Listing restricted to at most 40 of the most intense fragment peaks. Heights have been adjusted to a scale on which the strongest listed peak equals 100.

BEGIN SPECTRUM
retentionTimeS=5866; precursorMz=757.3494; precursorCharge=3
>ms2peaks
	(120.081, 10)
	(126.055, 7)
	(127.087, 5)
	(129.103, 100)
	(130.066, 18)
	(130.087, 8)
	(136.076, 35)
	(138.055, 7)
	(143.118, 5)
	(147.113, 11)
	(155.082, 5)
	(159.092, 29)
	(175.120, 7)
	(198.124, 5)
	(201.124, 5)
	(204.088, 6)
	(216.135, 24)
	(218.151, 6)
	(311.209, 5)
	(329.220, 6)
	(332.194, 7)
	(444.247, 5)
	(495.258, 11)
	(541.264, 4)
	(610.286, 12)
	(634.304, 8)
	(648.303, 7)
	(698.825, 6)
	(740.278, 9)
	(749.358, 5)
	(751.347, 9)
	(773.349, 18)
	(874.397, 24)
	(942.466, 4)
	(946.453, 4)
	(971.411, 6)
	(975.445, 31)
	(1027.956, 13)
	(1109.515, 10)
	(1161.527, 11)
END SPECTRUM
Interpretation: SKLDGDKDSYWTTYDYNAK, probability 0.99
Modifications: none
Monoisotopic mass: 2269.0175 Da
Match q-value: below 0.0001
Source protein: Peroxisomal multifunctional enzyme type 2 (101745499, A0A8R2AN00)
Protein positions: 305-323
Order not fixed by the main ion series: S1-K2, G5-S9
Peak identities: y1-H2O (129.103) | y1-NH3 (130.087) | Y immonium (136.076) | y1 (147.113) | W immonium (159.092) | b2-H2O (198.124) | y2-NH3 (201.124) | b2 (216.135) | y2 (218.151) | b3-H2O (311.209) | b3 (329.220) | y3 (332.194) | b4 (444.247) | y4 (495.258) | y5 (610.286) | b11 2+ (648.303) | b12 2+ (698.825) | precursor-H2O 3+ (751.347) | y6 (773.349) | y7 (874.397) | b9 (946.453) | y16 2+ (971.411) | y8 (975.445) | y17 2+ (1027.956) | b10 (1109.515) | y9 (1161.527)

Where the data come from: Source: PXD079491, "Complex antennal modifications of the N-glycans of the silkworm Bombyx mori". Species: Bombyx mori. The proteins had been digested by trypsin. MS2 spectra: HCD, acquired on Q Exactive HF.